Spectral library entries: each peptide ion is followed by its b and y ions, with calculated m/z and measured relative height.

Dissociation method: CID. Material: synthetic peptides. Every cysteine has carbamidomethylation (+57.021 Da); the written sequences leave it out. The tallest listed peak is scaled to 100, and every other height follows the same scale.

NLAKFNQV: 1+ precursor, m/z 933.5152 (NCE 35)
* m/z 299.171 intensidad 26 b3
* m/z 360.188 intensidad 1 y3
* m/z 427.266 intensidad 19 b4
* m/z 507.256 intensidad 9 y4
* m/z 574.335 intensidad 77 b5
* m/z 635.351 intensidad 100 y5
* m/z 688.378 intensidad 58 b6
* m/z 706.388 intensidad 72 y6
* m/z 816.436 intensidad 100 b7
* m/z 819.472 intensidad 16 y7

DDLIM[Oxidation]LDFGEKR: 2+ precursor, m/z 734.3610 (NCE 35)
* m/z 231.061 intensidad 1 b2
* m/z 303.214 intensidad 22 y2
* m/z 344.145 intensidad 30 b3
* m/z 376.190 intensidad 7 y6++
* m/z 432.257 intensidad 3 y3
* m/z 457.229 intensidad 12 b4
* m/z 489.278 intensidad 18 y4
* m/z 506.250 intensidad 17 y8++
* m/z 562.792 intensidad 25 y9++
* m/z 604.265 intensidad 16 b5
* m/z 619.334 intensidad 73 y10++
* m/z 636.346 intensidad 100 y5
* m/z 647.305 intensidad 1 b11++
* m/z 676.848 intensidad 41 y11++
* m/z 717.349 intensidad 12 b6
* m/z 751.373 intensidad 39 y6
* m/z 832.376 intensidad 21 b7
* m/z 864.457 intensidad 43 y7
* m/z 979.444 intensidad 4 b8
* m/z 1011.493 intensidad 62 y8
* m/z 1036.466 intensidad 2 b9
* m/z 1124.577 intensidad 10 y9
* m/z 1165.508 intensidad 9 b10
* m/z 1237.661 intensidad 1 y10
* m/z 1293.603 intensidad 1 b11

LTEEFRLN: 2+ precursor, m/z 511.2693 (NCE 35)
* m/z 215.139 intensidad 31 b2
* m/z 246.145 intensidad 7 y2
* m/z 275.161 intensidad 1 y4++
* m/z 344.182 intensidad 4 b3
* m/z 388.701 intensidad 2 b6++
* m/z 402.246 intensidad 18 y3
* m/z 404.203 intensidad 9 y6++
* m/z 445.243 intensidad 8 b7++
* m/z 454.727 intensidad 22 y7++
* m/z 473.224 intensidad 15 b4
* m/z 549.314 intensidad 38 y4
* m/z 620.293 intensidad 4 b5
* m/z 678.357 intensidad 37 y5
* m/z 776.394 intensidad 12 b6
* m/z 807.400 intensidad 100 y6
* m/z 889.478 intensidad 16 b7
* m/z 908.447 intensidad 12 y7

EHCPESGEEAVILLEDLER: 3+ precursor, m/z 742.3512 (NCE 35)
* m/z 266.640 intensidad 1 y4++
* m/z 267.109 intensidad 2 b2
* m/z 304.162 intensidad 12 y2
* m/z 331.161 intensidad 1 y5++
* m/z 399.148 intensidad 5 b7++
* m/z 417.246 intensidad 10 y3
* m/z 427.139 intensidad 12 b3
* m/z 444.245 intensidad 3 y7++
* m/z 463.669 intensidad 1 b8++
* m/z 500.787 intensidad 8 y8++
* m/z 524.192 intensidad 15 b4
* m/z 528.190 intensidad 5 b9++
* m/z 532.273 intensidad 31 y4
* m/z 550.322 intensidad 2 y9++
* m/z 563.709 intensidad 8 b10++
* m/z 613.243 intensidad 30 b11++
* m/z 650.361 intensidad 8 y11++
* m/z 653.235 intensidad 6 b5
* m/z 661.315 intensidad 68 y5
* m/z 669.785 intensidad 51 b12++
* m/z 714.883 intensidad 26 y12++
* m/z 726.327 intensidad 100 b13++
* m/z 743.393 intensidad 1 y13++
* m/z 774.399 intensidad 59 y6
* m/z 782.869 intensidad 45 b14++
* m/z 786.909 intensidad 7 y14++
* m/z 797.288 intensidad 5 b7
* m/z 847.391 intensidad 50 b15++
* m/z 851.431 intensidad 5 y15++
* m/z 887.483 intensidad 20 y7
* m/z 899.957 intensidad 9 y16++
* m/z 904.904 intensidad 31 b16++
* m/z 926.331 intensidad 6 b8
* m/z 979.972 intensidad 1 y17++
* m/z 1000.567 intensidad 15 y8
* m/z 1025.967 intensidad 52 b18++
* m/z 1055.373 intensidad 4 b9
* m/z 1099.636 intensidad 1 y9
* m/z 1126.411 intensidad 3 b10
* m/z 1170.673 intensidad 1 y10
* m/z 1225.479 intensidad 8 b11
* m/z 1299.715 intensidad 1 y11
* m/z 1451.647 intensidad 1 b13
* m/z 1485.780 intensidad 1 y13
* m/z 1564.731 intensidad 1 b14
* m/z 1572.812 intensidad 1 y14

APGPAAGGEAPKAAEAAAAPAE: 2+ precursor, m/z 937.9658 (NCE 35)
* m/z 316.150 intensidad 33 y3
* m/z 323.171 intensidad 3 b4
* m/z 387.187 intensidad 11 y4
* m/z 394.208 intensidad 6 b5
* m/z 458.225 intensidad 2 y5
* m/z 465.246 intensidad 7 b6
* m/z 522.267 intensidad 3 b7
* m/z 529.262 intensidad 2 y6
* m/z 538.280 intensidad 1 b13++
* m/z 548.785 intensidad 1 y12++
* m/z 573.799 intensidad 1 b14++
* m/z 579.289 intensidad 2 b8
* m/z 584.304 intensidad 1 y13++
* m/z 600.299 intensidad 2 y7
* m/z 638.320 intensidad 6 b15++
* m/z 648.825 intensidad 1 y14++
* m/z 673.839 intensidad 6 b16++
* m/z 705.847 intensidad 1 y16++
* m/z 708.331 intensidad 34 b9
* m/z 709.357 intensidad 26 b17++
* m/z 729.341 intensidad 2 y8
* m/z 741.365 intensidad 1 y17++
* m/z 744.876 intensidad 38 b18++
* m/z 779.368 intensidad 48 b10
* m/z 780.394 intensidad 100 b19++
* m/z 800.378 intensidad 1 y9
* m/z 825.410 intensidad 2 y19++
* m/z 828.921 intensidad 11 b20++
* m/z 864.439 intensidad 20 b21++
* m/z 871.416 intensidad 1 y10
* m/z 876.421 intensidad 3 b11
* m/z 902.447 intensidad 4 y21++
* m/z 999.511 intensidad 1 y11
* m/z 1004.516 intensidad 8 b12
* m/z 1075.553 intensidad 9 b13
* m/z 1096.563 intensidad 16 y12
* m/z 1146.590 intensidad 8 b14
* m/z 1167.600 intensidad 8 y13
* m/z 1275.633 intensidad 7 b15
* m/z 1296.643 intensidad 2 y14
* m/z 1346.670 intensidad 9 b16
* m/z 1353.664 intensidad 2 y15
* m/z 1410.686 intensidad 7 y16
* m/z 1417.707 intensidad 10 b17
* m/z 1481.723 intensidad 2 y17
* m/z 1488.744 intensidad 23 b18
* m/z 1552.760 intensidad 1 y18
* m/z 1559.781 intensidad 71 b19
* m/z 1649.813 intensidad 1 y19
* m/z 1656.834 intensidad 1 b20
* m/z 1706.834 intensidad 1 y20

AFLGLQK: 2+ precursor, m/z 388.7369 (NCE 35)
* m/z 147.113 intensidad 2 y1
* m/z 219.113 intensidad 35 b2
* m/z 275.171 intensidad 1 y2
* m/z 279.684 intensidad 3 y5++
* m/z 332.197 intensidad 12 b3
* m/z 353.218 intensidad 4 y6++
* m/z 388.255 intensidad 1 y3
* m/z 389.218 intensidad 1 b4
* m/z 445.277 intensidad 31 y4
* m/z 502.302 intensidad 2 b5
* m/z 558.361 intensidad 100 y5
* m/z 630.361 intensidad 4 b6
* m/z 705.429 intensidad 2 y6

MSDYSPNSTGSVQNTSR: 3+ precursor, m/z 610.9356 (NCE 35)
* m/z 175.119 intensidad 4 y1
* m/z 219.080 intensidad 9 b2
* m/z 239.124 intensidad 2 y4++
* m/z 262.151 intensidad 4 y2
* m/z 334.107 intensidad 16 b3
* m/z 352.688 intensidad 3 y6++
* m/z 363.199 intensidad 8 y3
* m/z 396.204 intensidad 5 y7++
* m/z 424.715 intensidad 5 y8++
* m/z 475.239 intensidad 4 y9++
* m/z 477.242 intensidad 19 y4
* m/z 497.170 intensidad 39 b4
* m/z 584.202 intensidad 80 b5
* m/z 605.300 intensidad 100 y5
* m/z 681.255 intensidad 2 b6
* m/z 704.369 intensidad 7 y6
* m/z 749.350 intensidad 9 y14++
* m/z 795.298 intensidad 17 b7
* m/z 848.422 intensidad 14 y8
* m/z 882.330 intensidad 9 b8
* m/z 949.470 intensidad 2 y9
* m/z 983.378 intensidad 12 b9
* m/z 1127.431 intensidad 9 b11
* m/z 1150.545 intensidad 2 y11
* m/z 1226.499 intensidad 7 b12

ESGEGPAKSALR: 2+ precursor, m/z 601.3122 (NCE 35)
* m/z 175.119 intensidad 4 y1
* m/z 217.082 intensidad 1 b2
* m/z 274.103 intensidad 2 b3
* m/z 288.203 intensidad 3 y2
* m/z 323.206 intensidad 1 y6++
* m/z 359.240 intensidad 11 y3
* m/z 371.732 intensidad 10 y7++
* m/z 400.243 intensidad 100 y8++
* m/z 403.146 intensidad 5 b4
* m/z 422.196 intensidad 1 b9++
* m/z 446.272 intensidad 58 y4
* m/z 457.714 intensidad 1 b10++
* m/z 460.167 intensidad 1 b5
* m/z 464.764 intensidad 12 y9++
* m/z 493.275 intensidad 70 y10++
* m/z 514.256 intensidad 2 b11++
* m/z 536.791 intensidad 93 y11++
* m/z 557.220 intensidad 5 b6
* m/z 574.367 intensidad 33 y5
* m/z 628.257 intensidad 3 b7
* m/z 645.404 intensidad 9 y6
* m/z 742.457 intensidad 48 y7
* m/z 756.352 intensidad 3 b8
* m/z 799.478 intensidad 84 y8
* m/z 843.384 intensidad 1 b9
* m/z 914.421 intensidad 2 b10
* m/z 928.521 intensidad 4 y9
* m/z 985.543 intensidad 9 y10
* m/z 1027.505 intensidad 8 b11
* m/z 1072.575 intensidad 1 y11

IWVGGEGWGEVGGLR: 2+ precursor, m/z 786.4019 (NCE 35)
* m/z 288.203 intensidad 1 y2
* m/z 300.171 intensidad 34 b2
* m/z 344.193 intensidad 1 y7++
* m/z 345.224 intensidad 4 y3
* m/z 399.239 intensidad 12 b3
* m/z 402.246 intensidad 28 y4
* m/z 456.261 intensidad 7 b4
* m/z 501.314 intensidad 24 y5
* m/z 513.282 intensidad 3 b5
* m/z 530.265 intensidad 2 y10++
* m/z 587.286 intensidad 3 y12++
* m/z 630.357 intensidad 44 y6
* m/z 636.820 intensidad 71 y13++
* m/z 642.325 intensidad 22 b6
* m/z 687.378 intensidad 68 y7
* m/z 699.346 intensidad 9 b7
* m/z 729.860 intensidad 25 y14++
* m/z 873.458 intensidad 20 y8
* m/z 885.425 intensidad 26 b8
* m/z 930.479 intensidad 58 y9
* m/z 942.447 intensidad 5 b9
* m/z 1059.522 intensidad 12 y10
* m/z 1071.489 intensidad 15 b10
* m/z 1116.543 intensidad 27 y11
* m/z 1170.558 intensidad 20 b11
* m/z 1173.565 intensidad 100 y12
* m/z 1227.579 intensidad 6 b12
* m/z 1272.633 intensidad 90 y13
* m/z 1284.601 intensidad 3 b13
* m/z 1397.685 intensidad 11 b14
* m/z 1458.712 intensidad 1 y14

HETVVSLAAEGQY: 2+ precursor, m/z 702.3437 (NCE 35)
* m/z 267.109 intensidad 2 b2
* m/z 310.140 intensidad 5 y2
* m/z 327.166 intensidad 1 b6++
* m/z 367.161 intensidad 20 y3
* m/z 368.156 intensidad 5 b3
* m/z 383.708 intensidad 2 b7++
* m/z 419.227 intensidad 14 b8++
* m/z 454.745 intensidad 22 b9++
* m/z 467.225 intensidad 12 b4
* m/z 496.204 intensidad 27 y4
* m/z 519.267 intensidad 38 b10++
* m/z 547.777 intensidad 26 b11++
* m/z 566.293 intensidad 64 b5
* m/z 567.241 intensidad 67 y5
* m/z 611.807 intensidad 37 b12++
* m/z 638.278 intensidad 58 y6
* m/z 653.325 intensidad 31 b6
* m/z 751.362 intensidad 12 y7
* m/z 766.409 intensidad 71 b7
* m/z 837.446 intensidad 100 b8
* m/z 838.394 intensidad 75 y8
* m/z 908.484 intensidad 77 b9
* m/z 937.463 intensidad 18 y9
* m/z 1036.531 intensidad 1 y10
* m/z 1037.526 intensidad 75 b10
* m/z 1094.548 intensidad 13 b11
* m/z 1137.579 intensidad 1 y11
* m/z 1222.606 intensidad 5 b12
* m/z 1266.621 intensidad 1 y12

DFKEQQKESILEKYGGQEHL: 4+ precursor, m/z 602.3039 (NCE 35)
* m/z 196.102 intensidad 1 b3++
* m/z 263.103 intensidad 6 b2
* m/z 269.161 intensidad 10 y2
* m/z 292.145 intensidad 1 y5++
* m/z 302.156 intensidad 1 b7+++
* m/z 311.159 intensidad 1 y8+++
* m/z 320.656 intensidad 1 y6++
* m/z 324.653 intensidad 1 b5++
* m/z 345.170 intensidad 2 b8+++
* m/z 354.173 intensidad 1 y9+++
* m/z 374.180 intensidad 2 b9+++
* m/z 391.198 intensidad 3 b3
* m/z 398.203 intensidad 4 y3
* m/z 402.188 intensidad 21 y7++
* m/z 411.875 intensidad 2 b10+++
* m/z 429.563 intensidad 1 y11+++
* m/z 449.570 intensidad 1 b11+++
* m/z 458.574 intensidad 5 y12+++
* m/z 492.584 intensidad 2 b12+++
* m/z 501.588 intensidad 4 y13+++
* m/z 517.251 intensidad 14 b8++
* m/z 520.240 intensidad 12 b4
* m/z 526.262 intensidad 8 y4
* m/z 530.757 intensidad 9 y9++
* m/z 535.282 intensidad 5 b13+++
* m/z 544.286 intensidad 10 y14+++
* m/z 560.767 intensidad 9 b9++
* m/z 583.283 intensidad 25 y5
* m/z 586.972 intensidad 21 y15+++
* m/z 587.299 intensidad 21 y10++
* m/z 608.644 intensidad 10 b15+++
* m/z 617.309 intensidad 8 b10++
* m/z 627.651 intensidad 4 b16+++
* m/z 629.658 intensidad 7 y16+++
* m/z 640.305 intensidad 69 y6
* m/z 643.841 intensidad 14 y11++
* m/z 648.299 intensidad 8 b5
* m/z 670.337 intensidad 5 b17+++
* m/z 672.673 intensidad 51 y17+++
* m/z 673.851 intensidad 38 b11++
* m/z 687.357 intensidad 56 y12++
* m/z 713.352 intensidad 23 b18+++
* m/z 715.371 intensidad 56 y18+++
* m/z 738.372 intensidad 18 b12++
* m/z 751.878 intensidad 52 y13++
* m/z 759.038 intensidad 68 b19+++
* m/z 776.357 intensidad 14 b6
* m/z 802.420 intensidad 24 b13++
* m/z 803.368 intensidad 100 y7
* m/z 815.925 intensidad 10 y14++
* m/z 879.955 intensidad 1 y15++
* m/z 883.952 intensidad 1 b14++
* m/z 904.452 intensidad 7 b7
* m/z 912.462 intensidad 1 b15++
* m/z 931.463 intensidad 8 y8
* m/z 940.973 intensidad 2 b16++
* m/z 943.984 intensidad 3 y16++
* m/z 1005.002 intensidad 1 b17++
* m/z 1008.505 intensidad 3 y17++
* m/z 1033.495 intensidad 1 b8
* m/z 1060.506 intensidad 6 y9
* m/z 1069.524 intensidad 7 b18++
* m/z 1072.553 intensidad 1 y18++
* m/z 1120.527 intensidad 1 b9
* m/z 1173.590 intensidad 2 y10
* m/z 1233.611 intensidad 2 b10
* m/z 1286.674 intensidad 1 y11
* m/z 1346.695 intensidad 2 b11
* m/z 1373.706 intensidad 1 y12
* m/z 1475.738 intensidad 1 b12
* m/z 1603.833 intensidad 1 b13

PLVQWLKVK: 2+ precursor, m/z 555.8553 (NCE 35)
* m/z 211.144 intensidad 43 b2
* m/z 244.184 intensidad 1 y4++
* m/z 246.181 intensidad 14 y2
* m/z 310.213 intensidad 19 b3
* m/z 337.223 intensidad 1 y5++
* m/z 374.276 intensidad 21 y3
* m/z 401.253 intensidad 1 y6++
* m/z 433.268 intensidad 2 b7++
* m/z 438.271 intensidad 16 b4
* m/z 450.787 intensidad 34 y7++
* m/z 482.803 intensidad 9 b8++
* m/z 487.360 intensidad 22 y4
* m/z 507.329 intensidad 32 y8++
* m/z 624.350 intensidad 16 b5
* m/z 673.440 intensidad 49 y5
* m/z 737.434 intensidad 32 b6
* m/z 801.498 intensidad 66 y6
* m/z 865.529 intensidad 22 b7
* m/z 900.567 intensidad 100 y7
* m/z 964.598 intensidad 40 b8
* m/z 1013.651 intensidad 10 y8

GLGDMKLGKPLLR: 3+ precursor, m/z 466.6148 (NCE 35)
* m/z 171.113 intensidad 5 b2
* m/z 175.119 intensidad 1 y1
* m/z 201.147 intensidad 1 y3++
* m/z 228.134 intensidad 1 b3
* m/z 249.674 intensidad 6 y4++
* m/z 288.203 intensidad 1 y2
* m/z 313.721 intensidad 1 y5++
* m/z 342.232 intensidad 1 y6++
* m/z 343.161 intensidad 1 b4
* m/z 358.194 intensidad 1 b7++
* m/z 386.705 intensidad 1 b8++
* m/z 398.774 intensidad 2 y7++
* m/z 401.287 intensidad 2 y3
* m/z 450.752 intensidad 3 b9++
* m/z 474.202 intensidad 1 b5
* m/z 498.340 intensidad 18 y4
* m/z 499.279 intensidad 4 b10++
* m/z 528.342 intensidad 7 y9++
* m/z 585.855 intensidad 5 y10++
* m/z 602.297 intensidad 1 b6
* m/z 612.363 intensidad 1 b12++
* m/z 614.366 intensidad 100 y11++
* m/z 626.435 intensidad 1 y5
* m/z 670.908 intensidad 1 y12++
* m/z 683.456 intensidad 2 y6
* m/z 715.381 intensidad 1 b7
* m/z 772.402 intensidad 1 b8
* m/z 796.540 intensidad 1 y7
* m/z 900.497 intensidad 2 b9
* m/z 924.635 intensidad 1 y8
* m/z 1055.676 intensidad 1 y9

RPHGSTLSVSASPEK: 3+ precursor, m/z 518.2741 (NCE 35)
* m/z 147.113 intensidad 1 y1
* m/z 187.108 intensidad 4 y3++
* m/z 196.114 intensidad 1 b3++
* m/z 224.624 intensidad 1 b4++
* m/z 254.161 intensidad 27 b2
* m/z 266.142 intensidad 1 y5++
* m/z 268.140 intensidad 1 b5++
* m/z 276.155 intensidad 1 y2
* m/z 309.658 intensidad 8 y6++
* m/z 318.664 intensidad 7 b6++
* m/z 359.193 intensidad 7 y7++
* m/z 373.208 intensidad 8 y3
* m/z 375.206 intensidad 30 b7++
* m/z 391.220 intensidad 4 b3
* m/z 402.709 intensidad 4 y8++
* m/z 418.722 intensidad 38 b8++
* m/z 448.242 intensidad 3 b4
* m/z 459.251 intensidad 78 y9++
* m/z 460.240 intensidad 30 y4
* m/z 468.257 intensidad 33 b9++
* m/z 509.774 intensidad 9 y10++
* m/z 511.773 intensidad 21 b10++
* m/z 531.277 intensidad 24 y5
* m/z 535.274 intensidad 2 b5
* m/z 547.291 intensidad 10 b11++
* m/z 553.290 intensidad 1 y11++
* m/z 581.801 intensidad 3 y12++
* m/z 590.807 intensidad 10 b12++
* m/z 618.309 intensidad 100 y6
* m/z 636.321 intensidad 12 b6
* m/z 650.331 intensidad 38 y13++
* m/z 703.855 intensidad 7 b14++
* m/z 717.378 intensidad 23 y7
* m/z 749.405 intensidad 15 b7
* m/z 804.410 intensidad 31 y8
* m/z 836.437 intensidad 9 b8
* m/z 917.494 intensidad 2 y9
* m/z 935.506 intensidad 3 b9
* m/z 1018.542 intensidad 1 y10
* m/z 1022.538 intensidad 1 b10
* m/z 1093.575 intensidad 1 b11
* m/z 1105.573 intensidad 1 y11
* m/z 1162.595 intensidad 1 y12
* m/z 1180.607 intensidad 1 b12